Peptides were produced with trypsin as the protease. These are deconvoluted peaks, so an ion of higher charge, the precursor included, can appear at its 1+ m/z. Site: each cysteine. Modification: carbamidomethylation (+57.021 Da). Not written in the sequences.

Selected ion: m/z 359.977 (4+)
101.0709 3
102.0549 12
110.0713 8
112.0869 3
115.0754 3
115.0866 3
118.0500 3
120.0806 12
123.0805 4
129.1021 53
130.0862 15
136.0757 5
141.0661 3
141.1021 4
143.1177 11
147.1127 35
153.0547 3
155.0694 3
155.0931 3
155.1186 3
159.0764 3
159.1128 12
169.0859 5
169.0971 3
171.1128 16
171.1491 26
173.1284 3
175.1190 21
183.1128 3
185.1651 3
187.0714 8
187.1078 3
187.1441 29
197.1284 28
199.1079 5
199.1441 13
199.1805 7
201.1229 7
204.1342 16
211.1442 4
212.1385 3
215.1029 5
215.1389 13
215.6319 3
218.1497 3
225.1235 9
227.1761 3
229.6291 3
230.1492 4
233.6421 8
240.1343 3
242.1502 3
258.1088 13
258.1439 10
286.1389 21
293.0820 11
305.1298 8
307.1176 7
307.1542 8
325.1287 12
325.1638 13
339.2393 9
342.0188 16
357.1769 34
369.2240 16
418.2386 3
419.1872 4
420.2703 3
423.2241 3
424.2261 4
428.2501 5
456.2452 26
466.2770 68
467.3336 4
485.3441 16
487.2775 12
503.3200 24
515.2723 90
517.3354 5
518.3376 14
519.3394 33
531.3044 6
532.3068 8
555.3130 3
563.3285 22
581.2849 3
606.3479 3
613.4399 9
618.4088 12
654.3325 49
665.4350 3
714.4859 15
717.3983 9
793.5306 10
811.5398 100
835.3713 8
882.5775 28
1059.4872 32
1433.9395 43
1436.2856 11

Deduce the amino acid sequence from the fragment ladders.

The neutral mass of the precursor (m/z 359.977, 4+) is 1435.879 Da.

The y ladder begins at 19.018 (water plus a proton) and is read from the C-terminus:
y1 147.1127: +128.0949 = K
y? 485.3441: +338.2314 = residues not identified by this step
y? 613.4399: +128.0958 = K
y? 714.4859: +101.0460 = T
y? 811.5398: +97.0539 = P
y? 882.5775: +71.0377 = A
Remainder from the last y ion to MH+: 554.31 = residues not identified by this step

b series | from N-terminus | start H+ (1.007):
b2 215.1029: +214.0956 = a gap that fits D + V (order open)
b3 286.1389: +71.0360 = A
b4 357.1769: +71.0380 = A
b5 456.2452: +99.0683 = V
b6 555.3130: +99.0678 = V

Partial sequence: <gap 214.0956>AAVVAPTK<gap 338.2314>K.

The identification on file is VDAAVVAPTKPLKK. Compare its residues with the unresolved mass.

VD weighs 214.095, for the gap of 214.0956.
PLK weighs 338.232, for the gap of 338.2314.
The whole peptide comes to 1435.876 Da, against 1435.879 measured.

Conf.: very strong
Assigned peaks:
ion	m/z
y1	147.11
y4	485.34
y5	613.44
y6	714.49
y7	811.54
y8	882.58
b2	215.10
b3	286.14
b4	357.18
b5	456.25
b6	555.31
y1-H2O	129.10
y1-NH3	130.09
y4-H2O	467.33
y7-H2O	793.53
a2	187.11
a3	258.14
a5	428.25
int(AAV)	242.15
int(DAA)	258.11
int(KPL)	339.24
int(PTKPLK)	665.44